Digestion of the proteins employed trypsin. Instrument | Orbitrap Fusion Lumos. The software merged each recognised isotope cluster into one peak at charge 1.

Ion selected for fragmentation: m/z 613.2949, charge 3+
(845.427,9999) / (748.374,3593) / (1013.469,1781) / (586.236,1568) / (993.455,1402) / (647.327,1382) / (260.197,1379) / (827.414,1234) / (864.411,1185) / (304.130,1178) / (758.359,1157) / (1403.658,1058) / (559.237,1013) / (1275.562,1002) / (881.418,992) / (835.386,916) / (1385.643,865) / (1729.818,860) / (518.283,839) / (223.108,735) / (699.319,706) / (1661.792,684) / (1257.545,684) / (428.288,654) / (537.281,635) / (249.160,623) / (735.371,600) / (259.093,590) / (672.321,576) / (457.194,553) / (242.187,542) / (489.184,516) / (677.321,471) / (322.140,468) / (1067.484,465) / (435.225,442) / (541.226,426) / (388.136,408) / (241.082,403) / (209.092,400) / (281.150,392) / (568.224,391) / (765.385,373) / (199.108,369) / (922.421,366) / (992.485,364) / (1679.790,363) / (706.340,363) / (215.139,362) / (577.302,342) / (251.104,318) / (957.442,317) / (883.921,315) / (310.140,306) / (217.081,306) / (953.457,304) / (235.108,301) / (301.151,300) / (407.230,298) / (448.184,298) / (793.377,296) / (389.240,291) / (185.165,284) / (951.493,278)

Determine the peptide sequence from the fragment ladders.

Precursor at m/z 613.2949 and 3+, hence neutral mass 1836.863 Da.

Reading from the C-terminal end, the y series starts at water plus a proton (19.018):
y2 260.197: +241.179 = a gap consistent with K + L/I
y3 389.240: +129.043 = E
y4 518.283: +129.043 = E
y5 647.327: +129.044 = E
y6 748.374: +101.047 = T
y7 845.427: +97.053 = P
y ion 1275.562: +430.135 = a stretch of undetermined residues
y ion 1403.658: +128.096 = K
y ion 1679.790: +276.132 = a gap consistent with L/I + Y
How far from the last y ion to MH+? 158.08 = a gap consistent with A + S, or G + T

b-ion ladder, read starting at the N-terminus, from a single proton (1.007):
b ion 322.140: +321.133 = a stretch of undetermined residues
b ion 435.225: +113.085 = L/I
b ion 735.371: +300.146 = a stretch of undetermined residues
b ion 864.411: +129.040 = E
b ion 993.455: +129.044 = E

Between the cleavages of b 322.140 and y 1679.790, by the precursor mass: 163.05 = Y
Between the cleavages of b 735.371 and y 1275.562, by the precursor mass: 172.06 = a gap consistent with D + G

Partial sequence: <158.08>YLK<172.06>EEPTEEE<241.179>. Each L may be isoleucine.

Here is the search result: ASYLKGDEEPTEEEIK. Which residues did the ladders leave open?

158.08 Da is AS, whose residues add up to 158.069.
172.06 Da is GD, whose residues add up to 172.048.
241.179 Da is IK, whose residues add up to 241.179.
Calculated mass 1836.863 Da; observed 1836.863 Da.

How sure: firm, 99%
Peak annotations: 199.108 is int PT; 223.108 is int SY-CO; 241.082 is int EE-H2O; 242.187 is y2-H2O; 251.104 is int SY; 259.093 is int EE; 260.197 is y2; 301.151 is int KGD; 304.130 is b3-H2O; 322.140 is b3; 388.136 is int EEE; 389.240 is y3; 407.230 is a4; 435.225 is b4; 457.194 is int EEPT; 489.184 is int TEEE; 518.283 is y4; 586.236 is int PTEEE; 647.327 is y5; 699.319 is int PTEEEI; 735.371 is b7; 748.374 is y6; 827.414 is y7-H2O; 845.427 is y7; 864.411 is b8; 883.921 is y15²⁺; 957.442 is y8-NH3; 993.455 is b9; 1257.545 is y11-H2O; 1275.562 is y11; 1385.643 is y12-H2O; 1403.658 is y12; 1661.792 is y14-H2O; 1679.790 is y14